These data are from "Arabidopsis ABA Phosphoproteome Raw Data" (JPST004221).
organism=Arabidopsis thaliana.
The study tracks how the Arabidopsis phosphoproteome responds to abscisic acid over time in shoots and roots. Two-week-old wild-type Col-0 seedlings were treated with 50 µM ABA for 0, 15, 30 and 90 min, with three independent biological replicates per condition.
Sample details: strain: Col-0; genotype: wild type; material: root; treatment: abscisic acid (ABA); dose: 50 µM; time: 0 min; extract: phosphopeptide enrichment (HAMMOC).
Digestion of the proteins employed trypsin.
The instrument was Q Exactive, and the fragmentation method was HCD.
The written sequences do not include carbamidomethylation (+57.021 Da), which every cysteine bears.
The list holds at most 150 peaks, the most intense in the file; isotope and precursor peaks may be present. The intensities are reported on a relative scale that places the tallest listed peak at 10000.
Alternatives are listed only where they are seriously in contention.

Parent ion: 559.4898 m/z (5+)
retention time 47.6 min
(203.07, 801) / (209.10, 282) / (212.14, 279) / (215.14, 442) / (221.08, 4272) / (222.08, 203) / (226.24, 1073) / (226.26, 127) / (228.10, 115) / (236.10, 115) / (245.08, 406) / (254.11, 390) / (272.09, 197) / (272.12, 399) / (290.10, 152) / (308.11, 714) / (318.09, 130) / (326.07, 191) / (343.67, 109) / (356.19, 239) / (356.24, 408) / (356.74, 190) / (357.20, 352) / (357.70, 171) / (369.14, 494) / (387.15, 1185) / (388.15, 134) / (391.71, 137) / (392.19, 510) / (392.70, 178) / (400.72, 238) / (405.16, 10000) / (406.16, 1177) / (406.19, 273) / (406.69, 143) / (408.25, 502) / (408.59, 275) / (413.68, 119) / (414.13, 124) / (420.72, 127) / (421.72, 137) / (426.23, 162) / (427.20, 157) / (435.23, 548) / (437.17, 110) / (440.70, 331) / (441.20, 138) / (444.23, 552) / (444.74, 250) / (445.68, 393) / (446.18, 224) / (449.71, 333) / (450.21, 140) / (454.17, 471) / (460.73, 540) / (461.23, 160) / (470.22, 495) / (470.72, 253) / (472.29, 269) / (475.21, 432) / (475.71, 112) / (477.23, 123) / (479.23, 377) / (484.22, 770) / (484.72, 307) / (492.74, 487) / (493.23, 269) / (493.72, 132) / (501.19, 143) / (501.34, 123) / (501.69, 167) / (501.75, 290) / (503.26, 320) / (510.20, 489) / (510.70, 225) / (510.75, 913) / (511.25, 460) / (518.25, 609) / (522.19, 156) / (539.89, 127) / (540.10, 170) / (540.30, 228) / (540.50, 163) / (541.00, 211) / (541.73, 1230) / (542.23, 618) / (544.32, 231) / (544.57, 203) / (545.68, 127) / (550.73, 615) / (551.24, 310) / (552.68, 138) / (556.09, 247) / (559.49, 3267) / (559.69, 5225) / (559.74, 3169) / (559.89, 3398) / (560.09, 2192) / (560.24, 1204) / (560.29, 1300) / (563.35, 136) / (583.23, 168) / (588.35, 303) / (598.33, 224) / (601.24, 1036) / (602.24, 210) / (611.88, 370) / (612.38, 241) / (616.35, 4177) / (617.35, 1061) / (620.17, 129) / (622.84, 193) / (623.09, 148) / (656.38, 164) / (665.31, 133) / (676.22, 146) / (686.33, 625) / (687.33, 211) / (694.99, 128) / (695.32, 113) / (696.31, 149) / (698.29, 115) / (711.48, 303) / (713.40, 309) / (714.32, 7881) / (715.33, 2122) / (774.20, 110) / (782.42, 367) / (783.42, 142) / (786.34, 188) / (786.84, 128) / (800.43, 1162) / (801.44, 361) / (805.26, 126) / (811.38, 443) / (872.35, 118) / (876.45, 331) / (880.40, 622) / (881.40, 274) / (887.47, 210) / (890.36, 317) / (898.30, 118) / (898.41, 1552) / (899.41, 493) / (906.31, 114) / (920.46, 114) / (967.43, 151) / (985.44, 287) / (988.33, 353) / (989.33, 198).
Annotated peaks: 501.34 y5; 711.48 y7; 356.24 y7 2+; 563.35 y12 2+; 611.88 y13 2+; 408.25 y13 3+; 209.10 b2; 620.17 b5; 786.34 b14 2+; 694.99 b20 3+; 522.19 b5-H3PO4; 539.89 prec-H3PO4 5+; 556.09 prec-NH3 5+; 559.49 prec 5+; 356.74 y7 2+ iso1; 408.59 y13 3+ iso1; 540.10 prec-H3PO4 5+ iso1; 540.30 prec-H3PO4 5+ iso2; 540.50 prec-H3PO4 5+ iso3; 559.69 prec 5+ iso1; 559.89 prec 5+ iso2; 560.09 prec 5+ iso3; 612.38 y13 2+ iso1; 695.32 b20 3+ iso1; 786.84 b14 2+ iso1
Interpretation: AHDS[Phospho]EPEAEKPTAKPAGTGKPLIAAVK 55% / something unlisted 45%